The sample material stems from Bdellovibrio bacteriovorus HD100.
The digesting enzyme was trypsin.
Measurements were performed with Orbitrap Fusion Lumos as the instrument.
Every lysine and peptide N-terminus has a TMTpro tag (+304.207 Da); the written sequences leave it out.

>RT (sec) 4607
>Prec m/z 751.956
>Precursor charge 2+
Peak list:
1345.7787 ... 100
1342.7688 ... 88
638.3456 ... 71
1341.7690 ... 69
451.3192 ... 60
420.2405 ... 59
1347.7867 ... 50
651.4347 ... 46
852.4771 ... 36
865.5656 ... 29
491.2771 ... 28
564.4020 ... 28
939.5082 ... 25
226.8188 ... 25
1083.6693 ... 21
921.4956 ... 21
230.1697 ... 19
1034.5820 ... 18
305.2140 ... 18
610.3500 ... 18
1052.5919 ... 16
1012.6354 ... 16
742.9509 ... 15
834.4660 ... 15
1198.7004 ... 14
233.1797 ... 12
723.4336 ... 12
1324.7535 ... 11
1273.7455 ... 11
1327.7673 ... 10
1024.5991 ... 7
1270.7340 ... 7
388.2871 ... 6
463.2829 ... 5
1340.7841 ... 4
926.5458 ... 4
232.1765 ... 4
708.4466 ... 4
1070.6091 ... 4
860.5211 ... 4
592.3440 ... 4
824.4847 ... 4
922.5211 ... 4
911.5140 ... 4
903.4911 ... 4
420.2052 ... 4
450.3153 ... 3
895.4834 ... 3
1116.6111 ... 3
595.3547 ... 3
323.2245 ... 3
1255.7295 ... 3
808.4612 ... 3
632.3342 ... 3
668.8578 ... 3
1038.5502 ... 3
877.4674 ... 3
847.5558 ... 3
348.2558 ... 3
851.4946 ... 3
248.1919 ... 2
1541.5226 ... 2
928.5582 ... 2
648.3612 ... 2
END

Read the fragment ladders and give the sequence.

The precursor is at m/z 751.956, its charge is 2+, and its neutral mass is 1501.897 Da.

Reading from the C-terminal end, the y series starts at water plus a proton (19.018):
y1 451.3192: +432.3014 = K(+304.21)
y2 564.4020: +113.0828 = L/I
y3 651.4347: +87.0327 = S
y5 865.5656: +214.1309 = a gap, perhaps L/I + T
y6 1012.6354: +147.0698 = F
y7 1083.6693: +71.0339 = A
Beyond the last y ion, up to the whole peptide (MH+): 419.24 = D with the terminal +304.21

Stepping through the b ions from the N-terminus, beginning from a proton (1.007):
b1 420.2405: +419.2332 = D with the terminal +304.21
b2 491.2771: +71.0366 = A
b3 638.3456: +147.0685 = F
b5 852.4771: +214.1315 = a gap, perhaps L/I + T
b6 939.5082: +87.0311 = S
b7 1052.5919: +113.0837 = L/I
MH+ minus water minus the last b ion: 432.30 = K(+304.21)

What the steps support is DAF[gap 214.1315]SLK; they leave the rest open. Mass does not tell L from I, so L stands for either.

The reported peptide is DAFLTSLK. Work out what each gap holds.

LT weighs 214.132, for the gap of 214.1315.
Whole peptide: calculated 1501.900 Da, measured 1501.897.

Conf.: firm
Annotation: 451.3192 y1+ | 564.4020 y2+ | 651.4347 y3+ | 865.5656 y5+ | 1012.6354 y6+ | 1083.6693 y7+ | 420.2405 b1+ | 491.2771 b2+ | 638.3456 b3+ | 852.4771 b5+ | 939.5082 b6+ | 1052.5919 b7+ | 847.5558 y5-H2O+ | 834.4660 b5-H2O+ | 921.4956 b6-H2O+ | 1034.5820 b7-H2O+ | 463.2829 a2+ | 610.3500 a3+ | 824.4847 a5+ | 911.5140 a6+ | 1024.5991 a7+ | 742.9509 prec-H2O++ | 305.2140 cleaved tag